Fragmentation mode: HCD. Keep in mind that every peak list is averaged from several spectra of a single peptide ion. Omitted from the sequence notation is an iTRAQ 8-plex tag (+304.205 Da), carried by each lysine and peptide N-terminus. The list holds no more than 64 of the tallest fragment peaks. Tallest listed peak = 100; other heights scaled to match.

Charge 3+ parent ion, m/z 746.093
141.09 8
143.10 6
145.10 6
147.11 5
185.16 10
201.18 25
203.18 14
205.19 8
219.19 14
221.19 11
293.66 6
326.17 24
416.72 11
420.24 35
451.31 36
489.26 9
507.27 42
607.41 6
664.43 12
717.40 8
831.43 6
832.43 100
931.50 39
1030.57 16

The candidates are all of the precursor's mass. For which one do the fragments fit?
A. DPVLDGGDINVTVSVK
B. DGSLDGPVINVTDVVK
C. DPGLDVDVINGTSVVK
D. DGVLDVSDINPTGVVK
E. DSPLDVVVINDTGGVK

Selected: E, DSPLDVVVINDTGGVK. For the b and y ions, the match counts are 2 for A, 2 for B, 2 for C, 2 for D and 9 for E.

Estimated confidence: 99%
Assigned peaks:
mz,ion
326.17,internal-PLD
420.24,b1
451.31,y1
489.26,b2-H2O
507.27,b2
607.41,y3
664.43,y4
717.40,b4
832.43,b5
931.50,b6
1030.57,b7